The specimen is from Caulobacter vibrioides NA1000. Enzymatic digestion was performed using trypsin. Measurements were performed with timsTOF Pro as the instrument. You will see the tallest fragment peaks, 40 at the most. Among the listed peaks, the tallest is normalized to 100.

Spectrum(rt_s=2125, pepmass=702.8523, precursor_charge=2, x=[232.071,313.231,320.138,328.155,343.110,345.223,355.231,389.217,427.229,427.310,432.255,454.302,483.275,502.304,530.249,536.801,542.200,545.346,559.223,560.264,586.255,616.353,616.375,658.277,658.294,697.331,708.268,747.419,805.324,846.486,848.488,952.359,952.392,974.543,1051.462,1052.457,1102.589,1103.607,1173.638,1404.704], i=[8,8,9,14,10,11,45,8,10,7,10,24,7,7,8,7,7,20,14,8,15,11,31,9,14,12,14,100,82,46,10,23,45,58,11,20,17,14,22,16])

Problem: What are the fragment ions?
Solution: 345.22 = y3 | 432.26 = y4 | 545.35 = y5 | 616.38 = y6 | 747.42 = y7 | 846.49 = y8 | 974.54 = y9 | 1102.59 = y10 | 1173.64 = y11 | 232.07 = b2 | 559.22 = b5 | 658.29 = b6 | 542.20 = b5-NH3 | 1404.70 = parent | 427.23 = int AQQV

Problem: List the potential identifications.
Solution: AC[+57.0215]AQQVMALSIGR - probable, 90%
Likely co-fragmented peptide: AAVIVFPGSNC[+57.0215]DR, 2+, precursor 703.35. Ions: 355.23 = b4 | 454.30 = b5 | 708.27 = y6 | 805.32 = y7 | 952.39 = y8 | 1051.46 = y9